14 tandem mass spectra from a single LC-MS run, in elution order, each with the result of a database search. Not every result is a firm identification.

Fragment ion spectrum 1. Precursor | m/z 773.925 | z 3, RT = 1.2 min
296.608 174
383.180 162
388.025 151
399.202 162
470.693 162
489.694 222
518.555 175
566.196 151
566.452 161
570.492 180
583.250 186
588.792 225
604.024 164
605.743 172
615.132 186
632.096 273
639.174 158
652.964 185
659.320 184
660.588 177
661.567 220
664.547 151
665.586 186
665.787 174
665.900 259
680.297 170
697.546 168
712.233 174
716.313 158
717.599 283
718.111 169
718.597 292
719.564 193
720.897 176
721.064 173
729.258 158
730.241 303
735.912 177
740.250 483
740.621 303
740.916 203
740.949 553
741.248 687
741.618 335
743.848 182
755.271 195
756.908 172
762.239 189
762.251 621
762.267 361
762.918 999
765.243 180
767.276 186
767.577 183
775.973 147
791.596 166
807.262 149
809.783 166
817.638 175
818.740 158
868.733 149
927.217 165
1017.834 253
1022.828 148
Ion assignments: none made
Sequence: none found

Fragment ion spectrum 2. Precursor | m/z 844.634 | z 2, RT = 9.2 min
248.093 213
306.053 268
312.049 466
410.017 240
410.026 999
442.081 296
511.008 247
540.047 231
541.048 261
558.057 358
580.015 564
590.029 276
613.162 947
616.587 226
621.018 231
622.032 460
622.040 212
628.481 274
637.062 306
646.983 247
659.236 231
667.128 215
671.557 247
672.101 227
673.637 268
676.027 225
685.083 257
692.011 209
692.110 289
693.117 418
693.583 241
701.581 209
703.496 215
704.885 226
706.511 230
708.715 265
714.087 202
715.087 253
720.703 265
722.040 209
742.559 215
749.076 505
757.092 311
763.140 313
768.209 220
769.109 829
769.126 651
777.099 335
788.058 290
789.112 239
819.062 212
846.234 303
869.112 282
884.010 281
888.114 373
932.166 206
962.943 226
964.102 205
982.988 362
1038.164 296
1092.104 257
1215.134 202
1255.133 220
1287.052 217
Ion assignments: none made
Sequence: unknown

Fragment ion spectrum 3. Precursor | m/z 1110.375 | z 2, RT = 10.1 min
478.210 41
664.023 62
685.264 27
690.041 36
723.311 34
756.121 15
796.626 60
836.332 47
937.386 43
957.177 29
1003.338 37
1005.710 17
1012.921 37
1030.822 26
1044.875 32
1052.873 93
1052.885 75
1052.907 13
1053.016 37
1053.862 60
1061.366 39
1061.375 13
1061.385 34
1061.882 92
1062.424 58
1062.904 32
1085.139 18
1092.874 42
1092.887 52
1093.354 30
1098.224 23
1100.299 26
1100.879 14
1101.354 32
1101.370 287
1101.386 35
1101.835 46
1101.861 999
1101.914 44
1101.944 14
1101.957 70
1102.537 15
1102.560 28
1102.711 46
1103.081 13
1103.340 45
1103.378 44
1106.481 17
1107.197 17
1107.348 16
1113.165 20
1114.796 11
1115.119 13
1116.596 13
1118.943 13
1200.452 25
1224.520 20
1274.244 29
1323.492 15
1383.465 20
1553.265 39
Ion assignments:
478.210 → y(4)
685.264 → b(7)-H3PO4
836.332 → y(7)
1003.338 → y(8)
1061.385 → prec-H3PO4^2+
1101.370 → prec-H2O^2+
1101.861 → prec-NH3^2+
1224.520 → y(10)-H3PO4
Sequence: QNGS(ph)NDSDRYS(ph)DNEEDSK [possible] or QNGSNDS(ph)DRYS(ph)DNEEDSK [unlikely] or QNGS(ph)NDSDRYSDNEEDS(ph)K [unlikely] or QNGSNDSDRY(ph)S(ph)DNEEDSK [unlikely]

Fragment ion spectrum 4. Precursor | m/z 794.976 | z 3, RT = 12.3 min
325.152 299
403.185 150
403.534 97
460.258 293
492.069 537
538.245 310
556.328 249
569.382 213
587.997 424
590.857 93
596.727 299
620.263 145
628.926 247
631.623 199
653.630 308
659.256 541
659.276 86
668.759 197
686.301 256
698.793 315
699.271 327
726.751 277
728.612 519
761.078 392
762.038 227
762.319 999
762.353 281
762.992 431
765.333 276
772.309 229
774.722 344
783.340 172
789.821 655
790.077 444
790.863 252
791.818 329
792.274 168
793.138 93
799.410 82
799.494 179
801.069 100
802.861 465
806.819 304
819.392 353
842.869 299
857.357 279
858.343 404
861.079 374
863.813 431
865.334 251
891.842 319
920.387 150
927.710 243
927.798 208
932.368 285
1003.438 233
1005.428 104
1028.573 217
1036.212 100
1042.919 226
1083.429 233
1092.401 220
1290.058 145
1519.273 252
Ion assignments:
403.185 → b(4)
659.256 → y(12)^2+
762.319 → prec-H3PO4^3+
772.309 → y(6)
842.869 → y(15)^2+
1042.919 → y(19)-H3PO4^2+
Sequence: LSSDES(ph)PRNPGC(cam)SGSGDQHC(cam)R [possible] or LSS(ph)DESPRNPGC(cam)SGSGDQHC(cam)R [unlikely]

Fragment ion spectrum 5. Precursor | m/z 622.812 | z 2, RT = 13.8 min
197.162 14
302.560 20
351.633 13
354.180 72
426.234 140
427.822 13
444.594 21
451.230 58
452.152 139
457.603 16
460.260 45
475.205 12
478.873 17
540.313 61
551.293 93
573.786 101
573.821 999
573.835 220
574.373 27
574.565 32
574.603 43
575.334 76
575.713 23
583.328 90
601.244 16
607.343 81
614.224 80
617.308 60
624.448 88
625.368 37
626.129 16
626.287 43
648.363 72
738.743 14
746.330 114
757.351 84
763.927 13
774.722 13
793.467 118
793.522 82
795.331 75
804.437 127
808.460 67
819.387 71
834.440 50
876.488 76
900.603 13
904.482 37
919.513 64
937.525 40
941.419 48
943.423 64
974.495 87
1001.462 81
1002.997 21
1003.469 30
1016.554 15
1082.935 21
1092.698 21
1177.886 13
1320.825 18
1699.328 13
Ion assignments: none made
Sequence: no peptide assigned

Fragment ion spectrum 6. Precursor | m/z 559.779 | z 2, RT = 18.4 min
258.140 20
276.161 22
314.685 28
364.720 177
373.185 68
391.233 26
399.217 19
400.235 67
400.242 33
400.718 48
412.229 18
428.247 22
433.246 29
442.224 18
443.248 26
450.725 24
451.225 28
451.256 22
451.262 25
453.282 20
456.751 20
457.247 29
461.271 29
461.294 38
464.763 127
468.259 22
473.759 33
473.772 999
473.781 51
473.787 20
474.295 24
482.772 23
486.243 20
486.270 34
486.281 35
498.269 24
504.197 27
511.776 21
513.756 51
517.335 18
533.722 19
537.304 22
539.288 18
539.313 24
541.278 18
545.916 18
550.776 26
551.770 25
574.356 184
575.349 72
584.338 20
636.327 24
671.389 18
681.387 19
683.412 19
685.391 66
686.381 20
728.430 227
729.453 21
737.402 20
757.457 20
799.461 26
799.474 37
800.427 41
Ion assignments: none made
Sequence: not identified

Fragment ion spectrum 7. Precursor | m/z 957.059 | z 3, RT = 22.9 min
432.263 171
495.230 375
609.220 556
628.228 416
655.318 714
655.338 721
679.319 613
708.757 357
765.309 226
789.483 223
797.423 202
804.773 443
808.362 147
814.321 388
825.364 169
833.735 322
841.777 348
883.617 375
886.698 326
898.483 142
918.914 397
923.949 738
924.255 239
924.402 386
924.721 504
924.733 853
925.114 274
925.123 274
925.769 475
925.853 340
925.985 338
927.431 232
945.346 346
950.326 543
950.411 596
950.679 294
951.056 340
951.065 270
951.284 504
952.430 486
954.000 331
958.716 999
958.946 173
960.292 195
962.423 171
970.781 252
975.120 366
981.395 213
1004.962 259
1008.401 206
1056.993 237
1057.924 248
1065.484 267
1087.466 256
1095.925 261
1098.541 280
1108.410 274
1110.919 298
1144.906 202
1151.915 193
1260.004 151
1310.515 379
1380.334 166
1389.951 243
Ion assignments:
432.263 → y(4)
679.319 → b(6)
797.423 → y(7)
808.362 → b(7)
898.483 → y(8)
924.402 → prec-H3PO4^3+
924.733 → prec-H3PO4^3+ M+1
951.056 → prec-H2O^3+
1095.925 → y(20)^2+
Sequence: LHNENAEMDS(ph)DSSSSGTETDLHGSLR [unlikely] or LHNENAEMDSDSSSS(ph)GTETDLHGSLR [unlikely] or LHNENAEMDSDSSS(ph)SGTETDLHGSLR [unlikely] or LHNENAEMDSDS(ph)SSSGTETDLHGSLR [unlikely]

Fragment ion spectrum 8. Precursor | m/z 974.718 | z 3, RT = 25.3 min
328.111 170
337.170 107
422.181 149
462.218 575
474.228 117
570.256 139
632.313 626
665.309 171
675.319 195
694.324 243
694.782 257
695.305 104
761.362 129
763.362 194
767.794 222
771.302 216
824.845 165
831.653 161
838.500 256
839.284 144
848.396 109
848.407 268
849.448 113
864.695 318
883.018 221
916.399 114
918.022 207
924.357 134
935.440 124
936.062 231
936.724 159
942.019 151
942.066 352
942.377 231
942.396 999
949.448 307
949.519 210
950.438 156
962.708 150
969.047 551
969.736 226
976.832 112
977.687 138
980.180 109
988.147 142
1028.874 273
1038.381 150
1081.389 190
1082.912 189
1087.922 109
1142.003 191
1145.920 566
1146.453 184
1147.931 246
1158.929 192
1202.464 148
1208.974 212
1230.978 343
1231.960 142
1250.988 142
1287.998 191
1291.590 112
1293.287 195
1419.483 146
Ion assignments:
422.181 → y(3)
462.218 → b(5)
632.313 → y(5)
761.362 → y(6)
848.396 → y(7)
942.066 → prec-H3PO4^3+
942.396 → prec-H3PO4^3+ M+1
949.448 → y(8)
969.047 → prec-NH3^3+
1028.874 → b(20)-H2O^2+
1081.389 → b(21)^2+
1145.920 → b(22)^2+
1158.929 → y(20)^2+
1202.464 → y(21)^2+
1230.978 → y(22)^2+
1250.988 → b(24)^2+
1291.590 → b(14)-NH3
Sequence: SSSSLGSGSSRDSISS(ph)DS(ph)ETSEPLSC(cam)R [unlikely] or SSSSLGSGSSRDS(ph)ISSDS(ph)ETSEPLSC(cam)R [unlikely] or SSSSLGSGSSRDS(ph)ISS(ph)DSETSEPLSC(cam)R [unlikely] or SSSSLGSGSSRDSIS(ph)SDS(ph)ETSEPLSC(cam)R [unlikely]

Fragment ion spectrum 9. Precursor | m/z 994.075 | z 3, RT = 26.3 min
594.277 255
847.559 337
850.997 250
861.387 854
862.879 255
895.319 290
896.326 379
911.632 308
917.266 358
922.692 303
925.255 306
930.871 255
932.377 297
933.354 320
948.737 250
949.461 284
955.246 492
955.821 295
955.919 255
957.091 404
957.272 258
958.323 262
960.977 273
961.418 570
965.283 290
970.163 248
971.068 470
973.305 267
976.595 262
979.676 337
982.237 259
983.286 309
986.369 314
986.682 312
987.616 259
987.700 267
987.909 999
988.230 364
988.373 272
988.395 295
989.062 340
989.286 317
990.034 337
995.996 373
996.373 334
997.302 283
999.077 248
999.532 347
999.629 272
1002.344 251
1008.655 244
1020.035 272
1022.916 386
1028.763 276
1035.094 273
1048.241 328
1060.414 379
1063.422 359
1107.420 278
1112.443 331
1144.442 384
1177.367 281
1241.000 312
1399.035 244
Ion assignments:
861.387 → y(8)
862.879 → y(15)^2+
896.326 → b(17)^2+
961.418 → prec-H3PO4^3+
988.395 → prec-NH3^3+
996.373 → b(19)^2+
1060.414 → b(20)^2+
1144.442 → b(22)^2+
1241.000 → y(23)^2+
Sequence: ALEEGDGSVSGSS(ph)PRS(ph)DISQPASQDGMR [unlikely] or ALEEGDGSVS(ph)GSSPRS(ph)DISQPASQDGMR [unlikely] or ALEEGDGS(ph)VSGSSPRS(ph)DISQPASQDGMR [unlikely]

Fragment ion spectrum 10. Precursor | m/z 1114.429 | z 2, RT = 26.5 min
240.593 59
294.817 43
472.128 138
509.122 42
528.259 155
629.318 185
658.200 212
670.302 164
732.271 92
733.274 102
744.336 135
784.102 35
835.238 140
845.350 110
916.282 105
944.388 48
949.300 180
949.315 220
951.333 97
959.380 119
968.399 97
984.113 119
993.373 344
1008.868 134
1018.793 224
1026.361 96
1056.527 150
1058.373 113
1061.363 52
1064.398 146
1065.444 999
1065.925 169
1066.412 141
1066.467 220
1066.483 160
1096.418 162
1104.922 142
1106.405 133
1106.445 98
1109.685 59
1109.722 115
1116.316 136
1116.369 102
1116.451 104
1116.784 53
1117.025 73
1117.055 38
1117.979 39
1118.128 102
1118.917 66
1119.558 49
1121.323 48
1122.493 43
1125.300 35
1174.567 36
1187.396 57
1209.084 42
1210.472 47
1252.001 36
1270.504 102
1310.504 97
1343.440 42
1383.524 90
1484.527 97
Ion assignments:
528.259 → y(4)
732.271 → b(7)
744.336 → y(6)
845.350 → b(8)
944.388 → y(17)-H3PO4^2+
993.373 → y(17)^2+
1026.361 → y(8)
1065.444 → prec-H3PO4^2+
1383.524 → y(11)
1484.527 → b(13)
Sequence: LEGDSDDLLEDS(ph)DSEEHSR [probable]
Protein match: Dual E2 ubiquitin-conjugating enzyme/E3 ubiquitin-protein ligase BIRC6 (BIRC6, Q9NR09) | Order taken from the database: L1-E2, G3-D7, L9-D11, S12-D13, S14-E15, E16-R19

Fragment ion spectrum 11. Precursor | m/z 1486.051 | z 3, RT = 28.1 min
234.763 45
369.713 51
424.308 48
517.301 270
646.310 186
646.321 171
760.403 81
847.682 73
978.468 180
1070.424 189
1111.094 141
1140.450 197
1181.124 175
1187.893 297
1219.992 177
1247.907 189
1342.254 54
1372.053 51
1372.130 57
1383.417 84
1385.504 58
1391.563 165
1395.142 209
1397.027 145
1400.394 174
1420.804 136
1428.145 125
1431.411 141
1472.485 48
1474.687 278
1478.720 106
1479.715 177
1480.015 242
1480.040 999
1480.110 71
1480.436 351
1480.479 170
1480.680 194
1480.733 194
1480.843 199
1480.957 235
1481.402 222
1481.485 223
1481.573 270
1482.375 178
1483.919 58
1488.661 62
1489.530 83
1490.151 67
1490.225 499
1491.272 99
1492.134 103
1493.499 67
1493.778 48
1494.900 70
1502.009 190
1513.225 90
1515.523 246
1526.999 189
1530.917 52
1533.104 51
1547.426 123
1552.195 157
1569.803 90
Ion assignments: none made
Sequence: no peptide assigned

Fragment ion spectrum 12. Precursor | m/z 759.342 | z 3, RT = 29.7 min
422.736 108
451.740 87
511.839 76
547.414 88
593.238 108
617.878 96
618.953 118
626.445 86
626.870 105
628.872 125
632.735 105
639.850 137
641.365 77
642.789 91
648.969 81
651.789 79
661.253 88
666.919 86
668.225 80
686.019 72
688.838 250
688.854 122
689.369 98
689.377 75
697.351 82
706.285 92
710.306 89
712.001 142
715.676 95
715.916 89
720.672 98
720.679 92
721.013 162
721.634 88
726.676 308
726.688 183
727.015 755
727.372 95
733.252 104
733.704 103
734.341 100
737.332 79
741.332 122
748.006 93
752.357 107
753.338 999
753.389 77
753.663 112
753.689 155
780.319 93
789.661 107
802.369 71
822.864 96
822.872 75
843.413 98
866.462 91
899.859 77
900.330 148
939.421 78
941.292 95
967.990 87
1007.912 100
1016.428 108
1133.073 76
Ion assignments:
639.850 → y(11)-H3PO4^2+
688.838 → y(11)^2+
726.688 → prec-H3PO4^3+
753.338 → prec-H2O^3+
753.663 → prec-NH3^3+
802.369 → b(8)-H3PO4
822.864 → y(13)^2+
900.330 → b(8)
Sequence: ETSEGKTS(ph)PS(ph)PIRIEEEVK [possible] or ETSEGKT(ph)SPS(ph)PIRIEEEVK [unlikely] or ETS(ph)EGKTSPS(ph)PIRIEEEVK [unlikely]

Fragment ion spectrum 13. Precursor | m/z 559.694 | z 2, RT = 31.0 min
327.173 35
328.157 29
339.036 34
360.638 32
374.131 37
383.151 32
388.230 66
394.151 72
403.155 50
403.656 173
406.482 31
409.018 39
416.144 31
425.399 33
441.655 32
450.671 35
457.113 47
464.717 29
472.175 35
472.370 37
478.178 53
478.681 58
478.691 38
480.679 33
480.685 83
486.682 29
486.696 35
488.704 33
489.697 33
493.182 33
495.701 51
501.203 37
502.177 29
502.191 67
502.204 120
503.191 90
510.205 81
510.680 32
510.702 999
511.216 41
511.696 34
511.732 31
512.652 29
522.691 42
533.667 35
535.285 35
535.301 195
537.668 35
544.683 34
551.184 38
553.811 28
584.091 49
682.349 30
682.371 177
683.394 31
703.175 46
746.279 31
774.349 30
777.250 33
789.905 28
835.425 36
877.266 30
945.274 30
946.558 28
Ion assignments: none made
Sequence: no reliable match

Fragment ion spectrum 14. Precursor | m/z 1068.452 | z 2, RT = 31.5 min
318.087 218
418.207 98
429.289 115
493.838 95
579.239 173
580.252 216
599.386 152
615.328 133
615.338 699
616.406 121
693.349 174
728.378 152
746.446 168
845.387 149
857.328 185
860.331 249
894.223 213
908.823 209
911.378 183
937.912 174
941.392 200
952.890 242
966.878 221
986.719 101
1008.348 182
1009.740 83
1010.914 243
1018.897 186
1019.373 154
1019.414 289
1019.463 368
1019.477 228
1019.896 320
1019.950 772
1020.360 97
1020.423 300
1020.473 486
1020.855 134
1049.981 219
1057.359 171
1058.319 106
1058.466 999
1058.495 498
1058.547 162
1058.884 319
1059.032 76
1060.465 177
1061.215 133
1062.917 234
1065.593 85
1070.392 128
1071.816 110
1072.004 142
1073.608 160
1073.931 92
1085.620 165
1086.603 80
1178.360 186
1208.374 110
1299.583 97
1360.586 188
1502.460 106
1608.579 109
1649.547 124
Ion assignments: none made
Sequence: no reliable match

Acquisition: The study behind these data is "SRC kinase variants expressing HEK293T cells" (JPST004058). The material is from Homo sapiens. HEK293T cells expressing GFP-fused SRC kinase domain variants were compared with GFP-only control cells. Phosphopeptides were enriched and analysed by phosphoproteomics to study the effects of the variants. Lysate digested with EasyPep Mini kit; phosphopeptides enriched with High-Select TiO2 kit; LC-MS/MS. The sample: strain: HEK293T; material: cell lysate; extract: TiO2 phosphopeptide enrichment. Proteins were subjected to digestion with trypsin.